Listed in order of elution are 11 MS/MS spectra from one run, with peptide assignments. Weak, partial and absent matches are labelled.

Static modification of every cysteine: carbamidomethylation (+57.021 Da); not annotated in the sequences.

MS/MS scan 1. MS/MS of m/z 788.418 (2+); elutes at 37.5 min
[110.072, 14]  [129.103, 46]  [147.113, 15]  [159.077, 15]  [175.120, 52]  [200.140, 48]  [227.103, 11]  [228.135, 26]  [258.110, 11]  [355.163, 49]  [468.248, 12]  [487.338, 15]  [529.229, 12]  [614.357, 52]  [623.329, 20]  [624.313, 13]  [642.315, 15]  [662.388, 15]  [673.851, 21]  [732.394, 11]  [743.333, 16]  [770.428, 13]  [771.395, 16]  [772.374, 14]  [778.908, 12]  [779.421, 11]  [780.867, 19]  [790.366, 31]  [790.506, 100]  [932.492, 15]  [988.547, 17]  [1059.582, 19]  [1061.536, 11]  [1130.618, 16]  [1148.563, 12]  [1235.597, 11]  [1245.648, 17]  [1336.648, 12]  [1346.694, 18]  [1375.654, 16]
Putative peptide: NLTDAAEEKDAIKR as its M+2 isotope
Confidence: near certain
From protein: Gcn1p (GCN1, A0A1D8PIR2)
Location: 1222-1235
Stretches of unproven order: N1-L2, E7-D10, A11-K13
What each peak is: y1 175.120, y4 487.338, y8 988.547, y9 1059.582, y10 1130.618, y11 1245.648, y11++ 623.329, y12 1346.694, y12++ 673.851, b2 228.135, a2 200.140, precursor-NH3++ 778.908, int(DAA) 258.110

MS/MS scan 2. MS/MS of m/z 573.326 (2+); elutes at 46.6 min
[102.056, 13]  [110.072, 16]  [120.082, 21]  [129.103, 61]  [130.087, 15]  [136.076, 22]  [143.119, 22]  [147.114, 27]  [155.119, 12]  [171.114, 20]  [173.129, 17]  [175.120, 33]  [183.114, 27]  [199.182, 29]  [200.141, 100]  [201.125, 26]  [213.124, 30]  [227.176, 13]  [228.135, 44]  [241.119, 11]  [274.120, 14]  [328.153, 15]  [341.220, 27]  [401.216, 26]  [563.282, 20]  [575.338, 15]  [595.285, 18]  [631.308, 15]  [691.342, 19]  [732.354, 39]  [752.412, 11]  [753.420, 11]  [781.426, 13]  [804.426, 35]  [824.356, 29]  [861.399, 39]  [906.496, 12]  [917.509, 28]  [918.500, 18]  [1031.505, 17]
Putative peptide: NLLLQSNTNK as its M+1 isotope
Confidence: near certain
From protein: Altered inheritance of mitochondria protein 24, mitochondrial (AIM24, Q59L25)
Location: 397-406
Stretches of unproven order: N1-L2, S6-N9
What each peak is: y1 147.114, y5 563.282, y6 691.342, y7 804.426, y8 917.509, b2 228.135, b3 341.220, y1-H2O 129.103, y1-NH3 130.087, a2 200.141

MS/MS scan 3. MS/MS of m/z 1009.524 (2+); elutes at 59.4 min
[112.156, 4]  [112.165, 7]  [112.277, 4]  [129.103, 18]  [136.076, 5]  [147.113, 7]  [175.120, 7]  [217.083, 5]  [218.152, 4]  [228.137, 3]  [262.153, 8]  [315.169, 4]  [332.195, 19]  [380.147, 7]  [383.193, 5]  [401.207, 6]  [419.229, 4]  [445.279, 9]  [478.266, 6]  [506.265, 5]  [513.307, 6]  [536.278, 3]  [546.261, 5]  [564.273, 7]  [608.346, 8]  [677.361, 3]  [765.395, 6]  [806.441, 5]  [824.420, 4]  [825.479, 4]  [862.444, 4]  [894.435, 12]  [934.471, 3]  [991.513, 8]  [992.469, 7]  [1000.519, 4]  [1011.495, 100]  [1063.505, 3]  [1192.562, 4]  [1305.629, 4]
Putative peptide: KVGLDAQIEEGGSNLSSGQK as its M+1 isotope
Confidence: very likely
From protein: Multiple drug resistance-associated protein-like transporter 1 (MLT1, Q5A762)
Location: 1488-1507
Stretches of unproven order: K1-D5, A6-Q7, G11-L15, G18-Q19
What each peak is: y1 147.113, y3 332.195, y4 419.229, y5 506.265, y10 934.471, y11 1063.505, y12 1192.562, y13 1305.629, b5 513.307, b8 825.479, y1-H2O 129.103, y3-NH3 315.169, y4-H2O 401.207, precursor-NH3++ 1000.519

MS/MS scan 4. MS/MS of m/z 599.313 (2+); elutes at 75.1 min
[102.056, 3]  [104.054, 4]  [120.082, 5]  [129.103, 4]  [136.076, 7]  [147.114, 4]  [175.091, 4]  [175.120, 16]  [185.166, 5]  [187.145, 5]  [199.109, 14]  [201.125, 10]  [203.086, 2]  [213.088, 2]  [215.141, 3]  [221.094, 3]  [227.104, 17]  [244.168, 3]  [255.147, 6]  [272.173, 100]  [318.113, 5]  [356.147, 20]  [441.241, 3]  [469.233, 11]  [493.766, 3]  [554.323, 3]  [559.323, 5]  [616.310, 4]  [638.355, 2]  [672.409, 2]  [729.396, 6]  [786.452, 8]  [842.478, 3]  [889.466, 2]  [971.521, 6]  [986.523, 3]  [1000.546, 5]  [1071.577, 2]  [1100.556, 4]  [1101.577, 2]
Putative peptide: PEELLQTDPR
Confidence: near certain
Termini: one end was not made by the enzyme
Stretches of unproven order: Q6-D8
What each peak is: y1 175.120, y2 272.173, y5 616.310, y6 729.396, y7 842.478, y8 971.521, y9 1100.556, b2 227.104, b3 356.147, b4 469.233, y2-NH3 255.147, a2 199.109, int(DP) 213.088, E immonium 102.056

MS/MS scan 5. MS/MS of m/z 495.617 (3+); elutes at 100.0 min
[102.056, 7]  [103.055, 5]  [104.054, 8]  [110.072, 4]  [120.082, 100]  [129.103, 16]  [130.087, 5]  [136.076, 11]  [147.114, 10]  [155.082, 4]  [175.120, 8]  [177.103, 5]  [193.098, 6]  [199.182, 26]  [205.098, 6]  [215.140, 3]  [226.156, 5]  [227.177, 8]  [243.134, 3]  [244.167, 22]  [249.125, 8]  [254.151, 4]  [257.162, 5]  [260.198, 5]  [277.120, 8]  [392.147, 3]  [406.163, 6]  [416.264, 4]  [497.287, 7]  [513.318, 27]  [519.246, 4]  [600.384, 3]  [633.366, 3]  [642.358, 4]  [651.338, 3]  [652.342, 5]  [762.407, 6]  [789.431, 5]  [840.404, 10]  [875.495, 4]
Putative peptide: LINTPGVFEPLQR as its M+1 isotope
Confidence: near certain
From protein: Large ribosomal subunit protein bL27m (MRP7, A0A1D8PRG0)
Location: 312-324
Stretches of unproven order: N3-V7, L11-Q12
What each peak is: y1 175.120, y3 416.264, y4 513.318, y4++ 257.162, y5 642.358, y6 789.431, b2 227.177, a2 199.182, int(PG) 155.082, int(FE-CO) 249.125, int(PGV) 254.151, int(FE) 277.120, E immonium 102.056, F immonium 120.082

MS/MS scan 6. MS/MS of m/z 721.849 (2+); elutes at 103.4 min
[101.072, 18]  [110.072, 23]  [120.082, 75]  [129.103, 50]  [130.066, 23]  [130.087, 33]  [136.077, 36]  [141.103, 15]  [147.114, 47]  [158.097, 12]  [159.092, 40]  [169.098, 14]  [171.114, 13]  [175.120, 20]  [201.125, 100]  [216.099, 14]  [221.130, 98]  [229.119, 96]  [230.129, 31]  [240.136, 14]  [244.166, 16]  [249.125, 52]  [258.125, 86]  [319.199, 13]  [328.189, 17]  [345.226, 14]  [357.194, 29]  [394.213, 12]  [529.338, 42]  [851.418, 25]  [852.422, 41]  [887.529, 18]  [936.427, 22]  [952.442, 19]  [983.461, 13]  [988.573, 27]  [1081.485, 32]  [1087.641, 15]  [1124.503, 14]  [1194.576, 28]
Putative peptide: TFIEYLGYDTAK, carrying a sodium ion in place of a proton (+21.982 Da) at an undetermined site
Confidence: toss-up
What each peak is: y1 147.114, y3 319.199, y8 952.442, y9 1081.485, y10 1194.576, b2 249.125, b9 1124.503, y1-H2O 129.103, y1-NH3 130.087, y2-NH3 201.125, a2 221.130, int(LG) 171.114, F immonium 120.082, Y immonium 136.077

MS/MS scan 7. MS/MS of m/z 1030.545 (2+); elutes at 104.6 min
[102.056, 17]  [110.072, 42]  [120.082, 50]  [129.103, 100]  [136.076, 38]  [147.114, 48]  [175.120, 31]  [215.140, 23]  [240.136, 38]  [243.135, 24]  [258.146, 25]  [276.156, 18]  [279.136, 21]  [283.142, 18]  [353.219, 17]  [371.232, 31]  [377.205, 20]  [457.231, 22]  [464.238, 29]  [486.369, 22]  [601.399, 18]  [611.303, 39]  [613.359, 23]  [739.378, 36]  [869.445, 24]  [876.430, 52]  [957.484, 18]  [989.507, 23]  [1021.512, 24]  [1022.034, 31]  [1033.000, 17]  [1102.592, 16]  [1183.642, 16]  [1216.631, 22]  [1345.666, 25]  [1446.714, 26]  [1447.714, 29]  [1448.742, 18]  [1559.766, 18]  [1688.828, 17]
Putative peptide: KELELTENLLHQFSTEK as its M+1 isotope
Confidence: near certain
From protein: MICOS complex subunit MIC60 (MIC60, Q5A044)
Location: 286-302
Stretches of unproven order: K1-E2, E4-L5, H11-Q12
What each peak is: y1 147.114, y2 276.156, y3 377.205, y4 464.238, y5 611.303, y7 876.430, y8 989.507, y9 1102.592, y10 1216.631, y11 1345.666, y12 1446.714, y14 1688.828, b2 258.146, b3 371.232, b5 613.359, b8 957.484, b10 1183.642, y1-H2O 129.103, b2-H2O 240.136, b3-H2O 353.219, precursor-NH3++ 1021.512, int(LT) 215.140, int(EL) 243.135, E immonium 102.056, H immonium 110.072, F immonium 120.082, y12 M+1 1447.714

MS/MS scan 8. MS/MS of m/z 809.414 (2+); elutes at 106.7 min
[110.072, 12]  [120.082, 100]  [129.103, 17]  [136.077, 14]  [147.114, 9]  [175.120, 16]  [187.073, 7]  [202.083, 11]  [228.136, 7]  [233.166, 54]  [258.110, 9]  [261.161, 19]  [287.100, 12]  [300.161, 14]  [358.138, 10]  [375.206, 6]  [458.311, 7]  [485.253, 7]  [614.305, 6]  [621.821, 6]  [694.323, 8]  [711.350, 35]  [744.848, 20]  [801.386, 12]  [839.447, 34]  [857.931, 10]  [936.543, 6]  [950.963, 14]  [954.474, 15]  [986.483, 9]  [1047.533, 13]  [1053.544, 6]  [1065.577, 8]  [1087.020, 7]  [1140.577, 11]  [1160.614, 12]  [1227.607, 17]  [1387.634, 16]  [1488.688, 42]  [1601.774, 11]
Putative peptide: DNGAVISLCNDGILR as its M+1 isotope
Confidence: very likely
From protein: Mitochondrial 15S rRNA processing factor CCM1 (PPR4, A0A1D8PN34)
Location: 460-474
Stretches of unproven order: D1-G3, S7-D11, G12-L14
What each peak is: y1 175.120, y4 458.311, y9 1047.533, y10 1160.614, b3 287.100, b4 358.138, a2 202.083

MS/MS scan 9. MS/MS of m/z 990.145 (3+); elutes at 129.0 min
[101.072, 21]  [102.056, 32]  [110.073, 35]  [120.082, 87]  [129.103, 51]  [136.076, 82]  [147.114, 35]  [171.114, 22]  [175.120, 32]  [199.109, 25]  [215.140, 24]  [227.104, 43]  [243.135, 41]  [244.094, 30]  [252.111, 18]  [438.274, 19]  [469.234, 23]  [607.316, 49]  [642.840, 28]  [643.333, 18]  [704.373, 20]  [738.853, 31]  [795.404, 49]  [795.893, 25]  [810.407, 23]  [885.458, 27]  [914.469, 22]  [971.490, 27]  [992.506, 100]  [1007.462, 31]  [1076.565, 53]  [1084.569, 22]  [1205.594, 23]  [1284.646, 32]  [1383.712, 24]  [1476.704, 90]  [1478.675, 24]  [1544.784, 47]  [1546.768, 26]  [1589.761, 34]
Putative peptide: YGVDGAVNEEFIEPEIEPFQSHGYLK as its M+1 isotope
Confidence: toss-up
What each peak is: y1 147.114, y6 704.373, y9 1076.565, y10 1205.594, y13 1544.784, y1-H2O 129.103, y15-NH3++ 885.458, int(DGA) 244.094, int(IEPE) 469.234, Q immonium 101.072, E immonium 102.056, H immonium 110.073, F immonium 120.082, Y immonium 136.076

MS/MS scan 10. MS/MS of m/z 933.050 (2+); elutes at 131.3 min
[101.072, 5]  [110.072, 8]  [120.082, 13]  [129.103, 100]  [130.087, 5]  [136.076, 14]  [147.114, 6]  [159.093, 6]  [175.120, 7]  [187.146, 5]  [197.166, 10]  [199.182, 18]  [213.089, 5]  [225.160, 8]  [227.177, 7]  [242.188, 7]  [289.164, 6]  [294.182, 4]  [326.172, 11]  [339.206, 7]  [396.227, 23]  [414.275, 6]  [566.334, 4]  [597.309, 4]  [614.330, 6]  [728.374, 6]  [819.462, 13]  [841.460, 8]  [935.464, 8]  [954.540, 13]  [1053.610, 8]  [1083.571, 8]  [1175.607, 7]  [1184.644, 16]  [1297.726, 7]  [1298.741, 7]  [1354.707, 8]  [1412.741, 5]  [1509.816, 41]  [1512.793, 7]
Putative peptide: IIKPDLMVLLNPVENR as its M+1 isotope
Confidence: near certain
From protein: Mitochondrial 37S ribosomal protein MRP4 (CAALFM_C603730CA, A0A1D8PQ89)
Location: 370-385
Stretches of unproven order: P4-D5, P12-E14
What each peak is: y1 175.120, y2 289.164, y5 614.330, y6 728.374, y7 841.460, y8 954.540, y9 1053.610, y10 1184.644, y11 1297.726, y13 1509.816, y14++ 819.462, b2 227.177, y5-NH3 597.309, a2 199.182, int(PDL) 326.172

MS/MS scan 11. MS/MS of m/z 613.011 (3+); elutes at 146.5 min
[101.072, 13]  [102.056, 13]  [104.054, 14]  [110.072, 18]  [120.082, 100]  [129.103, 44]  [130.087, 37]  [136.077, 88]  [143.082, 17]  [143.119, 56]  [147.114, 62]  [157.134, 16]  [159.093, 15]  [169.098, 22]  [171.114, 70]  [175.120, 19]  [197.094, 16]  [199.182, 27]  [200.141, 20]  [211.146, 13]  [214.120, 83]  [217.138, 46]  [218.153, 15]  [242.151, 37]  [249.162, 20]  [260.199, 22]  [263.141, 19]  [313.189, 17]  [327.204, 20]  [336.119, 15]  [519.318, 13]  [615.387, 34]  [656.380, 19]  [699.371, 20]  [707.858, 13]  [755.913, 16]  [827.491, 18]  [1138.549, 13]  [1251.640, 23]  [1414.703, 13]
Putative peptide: VNLIYGNLTPEDILLK with a sodium ion in place of a proton (+21.982 Da); the site is not settled
Confidence: toss-up
What each peak is: y1 147.114, y2 260.199, y12++ 699.371, y13++ 755.913, b2 214.120, b3 327.204, y1-H2O 129.103, y1-NH3 130.087, b2-NH3 197.094, Y immonium 136.077

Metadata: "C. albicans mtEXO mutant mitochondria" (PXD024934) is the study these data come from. Organism of origin: Candida albicans. The sample: material: isolated mitochondria; extract: FASP trypsin digest. The peptides come from proteins digested with trypsin. Acquired on LTQ Orbitrap Elite with HCD.